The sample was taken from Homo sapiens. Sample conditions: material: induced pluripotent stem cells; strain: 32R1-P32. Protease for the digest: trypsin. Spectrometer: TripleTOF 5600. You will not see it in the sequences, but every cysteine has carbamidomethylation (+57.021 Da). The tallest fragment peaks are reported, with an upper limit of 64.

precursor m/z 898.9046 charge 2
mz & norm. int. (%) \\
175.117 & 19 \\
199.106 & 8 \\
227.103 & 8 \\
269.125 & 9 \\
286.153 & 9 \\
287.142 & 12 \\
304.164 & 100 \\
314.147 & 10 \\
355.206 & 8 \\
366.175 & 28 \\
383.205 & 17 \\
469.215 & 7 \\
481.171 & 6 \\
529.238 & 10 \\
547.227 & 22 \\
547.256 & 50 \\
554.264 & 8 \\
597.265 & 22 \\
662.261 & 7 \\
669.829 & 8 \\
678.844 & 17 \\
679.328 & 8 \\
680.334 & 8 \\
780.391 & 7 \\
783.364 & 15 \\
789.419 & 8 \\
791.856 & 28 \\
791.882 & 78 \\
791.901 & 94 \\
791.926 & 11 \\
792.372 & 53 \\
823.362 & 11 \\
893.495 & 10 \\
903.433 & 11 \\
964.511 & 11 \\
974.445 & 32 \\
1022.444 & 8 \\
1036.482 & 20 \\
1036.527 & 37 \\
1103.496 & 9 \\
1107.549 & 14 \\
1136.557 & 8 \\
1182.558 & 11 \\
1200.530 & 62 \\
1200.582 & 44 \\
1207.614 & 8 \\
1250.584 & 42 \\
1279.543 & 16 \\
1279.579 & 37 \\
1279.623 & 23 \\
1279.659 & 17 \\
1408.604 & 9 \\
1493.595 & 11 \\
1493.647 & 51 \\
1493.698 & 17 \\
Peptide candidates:
* [Acetyl]-GDPERPEAAGLDQDER [99%]
Elemental formula: C72H113N23O31
Mass error: -1.5 ppm
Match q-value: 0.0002
From protein: Ribonucleoside-diphosphate reductase subunit M2 B (RRM2B, Q7LG56)
Protein positions: 2-17
Taxon: Homo sapiens
Precursor neutral mass: 1795.795 Da
Order taken from the database: G1-D2, P3-R5, A9-G10, Q13-D14
Annotation: 175.12: y1 | 227.10: int(PE) | 286.15: y2-H2O | 304.16: y2 | 383.21: int(PER) | 529.24: y4-H2O | 547.26: y4 | 597.27: b5 | 662.26: y5 | 669.83: y12-H2O++ | 680.33: int(PERPEA) | 783.36: y14-NH3++ | 791.88: y14++ | 823.36: b7 | 903.43: y8 | 974.45: y9 | 1022.44: b10 | 1103.50: y10 | 1182.56: y11-H2O | 1200.53: y11 | 1250.58: b12 | 1493.65: b14